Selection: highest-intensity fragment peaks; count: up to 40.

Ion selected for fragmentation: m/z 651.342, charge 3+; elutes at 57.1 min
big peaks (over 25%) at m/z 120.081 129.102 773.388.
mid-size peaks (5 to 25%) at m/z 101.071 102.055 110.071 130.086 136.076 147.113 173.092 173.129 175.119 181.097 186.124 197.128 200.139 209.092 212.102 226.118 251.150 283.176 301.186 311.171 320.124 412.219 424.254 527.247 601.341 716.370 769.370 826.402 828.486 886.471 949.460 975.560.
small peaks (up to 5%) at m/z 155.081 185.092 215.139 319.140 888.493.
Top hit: NPVLSEEPTVLGDGQQLR [very high]
PTMs: none
Molecular formula: C83H138N24O30
Calculated mass: 1951.0011 Da
From protein: Spindle and centriole-associated protein 1 (Spice1, Q8C804)
Species: Mus musculus
Observed mass: 1951.004 Da
Order taken from the database: N1-P2, S5-E7, P8-V10, G14-L17
Ion assignments: y1 = 175.119, y5 = 601.341, y6 = 716.370, y7 = 773.388, y8 = 886.471, b2 = 212.102, b3 = 311.171, b4 = 424.254, b7 = 769.370, b9-H2O = 949.460, a3 = 283.176, Imm-Q = 101.071, Imm-E = 102.055

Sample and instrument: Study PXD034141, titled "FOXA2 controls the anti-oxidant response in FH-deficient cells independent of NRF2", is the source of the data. Organism(s): Mus musculus. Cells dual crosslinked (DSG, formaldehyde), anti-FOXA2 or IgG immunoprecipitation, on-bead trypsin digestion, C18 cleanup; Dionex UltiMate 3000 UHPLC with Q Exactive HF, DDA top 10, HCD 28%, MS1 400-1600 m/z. The sample: strain: Fh1fl/fl cell line; material: cells; genotype: wild type (Fh1 floxed); time: 48 hours culture; extract: RIME immunoprecipitation, on-bead tryptic digest. Enzymatic digestion was performed using trypsin. Which instrument and fragmentation? Q Exactive HF and HCD.